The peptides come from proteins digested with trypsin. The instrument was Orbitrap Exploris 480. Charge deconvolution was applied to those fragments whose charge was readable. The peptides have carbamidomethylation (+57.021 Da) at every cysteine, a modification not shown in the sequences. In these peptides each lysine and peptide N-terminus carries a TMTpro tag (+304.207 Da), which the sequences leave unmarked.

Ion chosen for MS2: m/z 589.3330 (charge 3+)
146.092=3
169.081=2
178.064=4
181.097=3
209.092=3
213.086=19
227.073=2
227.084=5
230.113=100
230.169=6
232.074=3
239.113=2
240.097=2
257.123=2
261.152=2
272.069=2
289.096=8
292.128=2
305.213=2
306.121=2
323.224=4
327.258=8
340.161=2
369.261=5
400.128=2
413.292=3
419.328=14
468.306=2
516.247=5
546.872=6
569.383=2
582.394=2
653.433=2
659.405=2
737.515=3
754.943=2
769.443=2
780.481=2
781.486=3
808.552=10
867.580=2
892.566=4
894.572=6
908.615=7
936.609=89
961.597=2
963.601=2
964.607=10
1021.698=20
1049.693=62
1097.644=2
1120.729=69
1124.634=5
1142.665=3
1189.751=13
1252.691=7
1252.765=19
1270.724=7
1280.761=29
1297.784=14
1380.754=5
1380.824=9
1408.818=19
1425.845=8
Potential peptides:
  KAQIACQQPN, 99%
Modifications: only the fixed ones
Mass error: -1.7 ppm
Bonds covered: 8 of 9
Termini: one end was not made by the enzyme
Labelled peaks:
* 230.113 = y2
* 737.515 = b1
* 369.261 = b1++
* 808.552 = b2
* 936.609 = b3
* 1049.693 = b4
* 1120.729 = b5
* 1280.761 = b6
* 1408.818 = b7
* 213.086 = y2-NH3
* 340.161 = y3-H2O
* 908.615 = a3
* 1021.698 = a4
* 1252.765 = a6
* 1380.824 = a7
* 232.074 = int AC
* 257.123 = int QQ
* 289.096 = int CQ
* 305.213 = cleaved tag